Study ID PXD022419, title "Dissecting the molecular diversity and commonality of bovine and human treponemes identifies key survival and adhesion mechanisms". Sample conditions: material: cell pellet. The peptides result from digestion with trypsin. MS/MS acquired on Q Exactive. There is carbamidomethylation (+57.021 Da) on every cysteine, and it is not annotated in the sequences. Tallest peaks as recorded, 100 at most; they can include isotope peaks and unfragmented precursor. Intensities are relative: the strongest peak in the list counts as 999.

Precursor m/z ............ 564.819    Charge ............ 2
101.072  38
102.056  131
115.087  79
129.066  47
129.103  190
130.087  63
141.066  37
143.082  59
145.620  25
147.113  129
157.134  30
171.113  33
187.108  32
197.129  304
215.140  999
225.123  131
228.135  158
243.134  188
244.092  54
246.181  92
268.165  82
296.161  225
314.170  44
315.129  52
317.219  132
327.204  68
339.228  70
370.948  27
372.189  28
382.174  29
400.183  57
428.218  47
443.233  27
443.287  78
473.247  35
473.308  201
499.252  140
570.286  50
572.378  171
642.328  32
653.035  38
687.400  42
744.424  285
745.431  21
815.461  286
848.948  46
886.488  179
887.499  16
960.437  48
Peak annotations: [(147.11, "y1 +K"), (246.18, "y2 +V"), (317.22, "y3 +A"), (473.31, "y5 +GV"), (572.38, "y6 +V"), (687.40, "y7 +D"), (744.42, "y8 +G"), (815.46, "y9 +A"), (886.49, "y10 +A"), (243.13, "b2 +EL"), (314.17, "b3 +A"), (129.10, "y1-H2O"), (130.09, "y1-NH3"), (225.12, "b2-H2O"), (296.16, "b3-H2O"), (102.06, "a1"), (215.14, "a2"), (101.07, "int AG-CO"), (115.09, "int AA-CO"), (129.07, "int AG"), (143.08, "int AA"), (171.11, "int VA"), (228.14, "int GVA"), (244.09, "int AGD"), (315.13, "int AAGD"), (327.20, "int VGVA"), (745.43, "y8 13C"), (887.50, "y10 13C")]
What it could be:
1) ELAAGDVGVAVK | 99%
Mods: none | Monoisotopic mass: 1127.6186 Da | Intensity explained: 77% | Bonds covered: 9 of 11 | Protein match: Elongation factor G (HMPREF9195_01723, A0AA87TE98) | Residues: 360-371 | Order not fixed by the main ion series: E1-L2, G8-V9